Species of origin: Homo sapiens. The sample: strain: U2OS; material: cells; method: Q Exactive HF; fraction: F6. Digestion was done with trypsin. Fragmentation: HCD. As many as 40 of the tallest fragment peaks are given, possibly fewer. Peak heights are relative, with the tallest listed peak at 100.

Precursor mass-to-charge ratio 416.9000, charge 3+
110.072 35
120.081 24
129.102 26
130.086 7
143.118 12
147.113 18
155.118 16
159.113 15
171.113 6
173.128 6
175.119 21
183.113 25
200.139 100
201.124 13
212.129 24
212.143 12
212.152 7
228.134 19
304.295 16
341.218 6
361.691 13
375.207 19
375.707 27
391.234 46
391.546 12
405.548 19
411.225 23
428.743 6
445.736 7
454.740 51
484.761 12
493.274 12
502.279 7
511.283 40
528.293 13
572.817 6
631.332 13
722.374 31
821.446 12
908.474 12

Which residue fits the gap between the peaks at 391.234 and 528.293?
For a gap of 137.059, the match is histidine (H), with residue mass 137.059.

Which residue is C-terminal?
Lysine, written K.

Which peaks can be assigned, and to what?
y1 (147.113), y3 (391.234), y4 (528.293), y6 (722.374), y6++ (361.691), y7 (821.446), y7++ (411.225), y8 (908.474), y8++ (454.740), y9++ (511.283), b2 (228.134), b3 (341.218), y1-H2O (129.102), y1-NH3 (130.086), y8-H2O++ (445.736), y9-H2O++ (502.279), a2 (200.139), LS-CO internal (173.128), LS-H2O internal (183.113), LS internal (201.124), immonium H (110.072), immonium F (120.081)

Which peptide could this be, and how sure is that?
#1 NLLSVGHHPFK	almost certain, 99%